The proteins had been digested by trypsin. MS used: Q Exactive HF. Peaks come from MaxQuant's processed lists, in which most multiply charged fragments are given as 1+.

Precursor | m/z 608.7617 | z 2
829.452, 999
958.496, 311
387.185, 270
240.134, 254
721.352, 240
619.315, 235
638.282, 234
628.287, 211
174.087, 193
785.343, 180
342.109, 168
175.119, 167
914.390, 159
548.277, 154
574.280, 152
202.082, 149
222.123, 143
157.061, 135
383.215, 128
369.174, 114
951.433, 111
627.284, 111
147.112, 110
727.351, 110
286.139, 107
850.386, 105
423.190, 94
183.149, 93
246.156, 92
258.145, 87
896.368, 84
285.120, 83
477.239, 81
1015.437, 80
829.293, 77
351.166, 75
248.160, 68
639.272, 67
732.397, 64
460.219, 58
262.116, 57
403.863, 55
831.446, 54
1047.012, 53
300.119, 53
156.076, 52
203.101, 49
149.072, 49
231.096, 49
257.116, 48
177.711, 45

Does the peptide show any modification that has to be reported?
Yes, list oxidation on M8.

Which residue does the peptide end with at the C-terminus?
K = lysine.

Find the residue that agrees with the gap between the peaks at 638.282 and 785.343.
For a gap of 147.061, the match is phenylalanine (F), with residue mass 147.068.

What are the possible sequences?
- NSTEFSQM[+15.9949]EK (confidence 0.99)

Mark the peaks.
147.112  y1
174.087  a2
202.082  b2
258.145  y2-H2O
285.120  b3-H2O
423.190  y3
574.280  y5-CH4SO
638.282  y5
721.352  y6-CH4SO
785.343  y6
850.386  y7-CH4SO
914.390  y7
1015.437  y8

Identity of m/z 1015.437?
What appears at m/z 1015.437 is y8, namely the last 8 residues (TEFSQMEK), charge 1+.

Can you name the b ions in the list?
b2.

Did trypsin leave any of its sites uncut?
Missed sites: 0.